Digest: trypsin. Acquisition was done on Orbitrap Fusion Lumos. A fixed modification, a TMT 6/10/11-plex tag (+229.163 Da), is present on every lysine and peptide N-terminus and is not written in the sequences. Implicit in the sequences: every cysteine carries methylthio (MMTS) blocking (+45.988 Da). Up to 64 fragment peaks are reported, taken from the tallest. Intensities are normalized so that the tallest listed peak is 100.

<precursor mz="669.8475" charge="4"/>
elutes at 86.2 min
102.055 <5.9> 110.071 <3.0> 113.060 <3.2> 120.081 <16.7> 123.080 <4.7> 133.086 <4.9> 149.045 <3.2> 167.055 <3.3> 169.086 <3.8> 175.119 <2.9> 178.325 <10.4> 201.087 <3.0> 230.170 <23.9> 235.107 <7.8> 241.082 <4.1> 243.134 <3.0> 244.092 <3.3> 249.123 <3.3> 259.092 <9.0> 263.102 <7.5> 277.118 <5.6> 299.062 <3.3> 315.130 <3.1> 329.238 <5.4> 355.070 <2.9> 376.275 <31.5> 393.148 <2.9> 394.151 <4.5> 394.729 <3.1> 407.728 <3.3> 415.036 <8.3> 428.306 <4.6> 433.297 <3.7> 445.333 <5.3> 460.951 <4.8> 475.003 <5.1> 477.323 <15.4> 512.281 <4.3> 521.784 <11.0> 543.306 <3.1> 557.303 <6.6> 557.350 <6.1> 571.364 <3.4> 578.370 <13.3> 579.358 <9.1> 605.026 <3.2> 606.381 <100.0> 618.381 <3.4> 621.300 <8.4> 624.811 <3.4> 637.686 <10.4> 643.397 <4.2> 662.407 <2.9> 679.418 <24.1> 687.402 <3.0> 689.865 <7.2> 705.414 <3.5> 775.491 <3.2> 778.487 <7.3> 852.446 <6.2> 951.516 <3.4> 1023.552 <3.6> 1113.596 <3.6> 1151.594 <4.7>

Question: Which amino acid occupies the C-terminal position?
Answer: Lysine, K.

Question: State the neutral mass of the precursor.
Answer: Evaluating 4 × (m/z − 1.00728) gives 2675.361 Da.

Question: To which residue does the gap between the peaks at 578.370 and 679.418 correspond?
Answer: The observed gap, 101.048, agrees with the residue mass of threonine (T), 101.048.

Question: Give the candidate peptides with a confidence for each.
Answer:
- VVW[+3.9949]SM[+15.9949]VAENLEECIVTTTK, 0.90

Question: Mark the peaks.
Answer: immonium E at 102.055; tag ion at 230.170; AEN internal at 315.130; b1 at 329.238; y1 at 376.275; b2 at 428.306; y2 at 477.323; y3 at 578.370; b3 at 618.381; y4 at 679.418; b4-18 at 687.402; b4 at 705.414; y5 at 778.487; b5 at 852.446; b6 at 951.516; b8 at 1151.594